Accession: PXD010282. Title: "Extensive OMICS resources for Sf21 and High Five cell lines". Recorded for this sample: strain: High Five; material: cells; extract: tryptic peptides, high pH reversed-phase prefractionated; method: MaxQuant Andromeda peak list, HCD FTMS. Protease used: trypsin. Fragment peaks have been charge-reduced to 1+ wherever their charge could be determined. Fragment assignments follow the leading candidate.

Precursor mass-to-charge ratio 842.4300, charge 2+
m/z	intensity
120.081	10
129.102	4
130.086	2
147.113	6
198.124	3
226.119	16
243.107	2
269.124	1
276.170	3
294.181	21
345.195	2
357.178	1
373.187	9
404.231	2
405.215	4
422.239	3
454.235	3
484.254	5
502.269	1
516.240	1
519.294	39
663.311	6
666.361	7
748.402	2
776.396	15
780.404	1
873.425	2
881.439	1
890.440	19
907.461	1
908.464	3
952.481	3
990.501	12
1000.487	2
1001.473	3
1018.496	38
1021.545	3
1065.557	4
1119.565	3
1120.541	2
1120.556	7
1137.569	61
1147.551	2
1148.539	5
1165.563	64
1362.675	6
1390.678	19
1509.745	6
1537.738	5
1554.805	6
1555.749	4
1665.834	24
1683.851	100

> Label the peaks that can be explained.
1683.851 is precursor, 1165.563 is b9, 1137.569 is a9, 519.294 is y4, 1018.496 is b8, 294.181 is y2, 1390.678 is b11, 890.440 is b7, 226.119 is internal PQ, 776.396 is b6, 990.501 is a8, 120.081 is imm(F), 373.187 is internal QFP, 666.361 is y5, 1362.675 is a11, 147.113 is y1, 1554.805 is y12, 1509.745 is a12, 663.311 is b5, 1148.539 is b9-17, 1537.738 is b12, 405.215 is y3-17, 129.102 is y1-18, 1001.473 is b8-17, 908.464 is y7, 198.124 is internal PQ-28, 422.239 is y3, 1021.545 is y8, 276.170 is y2-18, 130.086 is y1-17, 243.107 is internal NQ, 1147.551 is b9-18, 748.402 is a6, 1000.487 is b8-18, 404.231 is y3-18, 269.124 is b2-17, 502.269 is y4-17, 516.240 is b4

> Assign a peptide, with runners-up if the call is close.
- ERETFLNQFPQFK (0.99)

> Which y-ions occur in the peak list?
y1, y2, y3, y4, y5, y7, y8 and y12.

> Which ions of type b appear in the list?
b4, b5, b6, b7, b8, b9, b11 and b12.

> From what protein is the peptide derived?
LOW QUALITY PROTEIN: juvenile hormone epoxide hydrolase-like (LOC113501465, A0A7E5WCH2, Trichoplusia ni), residues 363 to 375; number of other genes with the same peptide: 3.

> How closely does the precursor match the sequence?
Theoretical m/z 842.4281; mass error +2.3 ppm.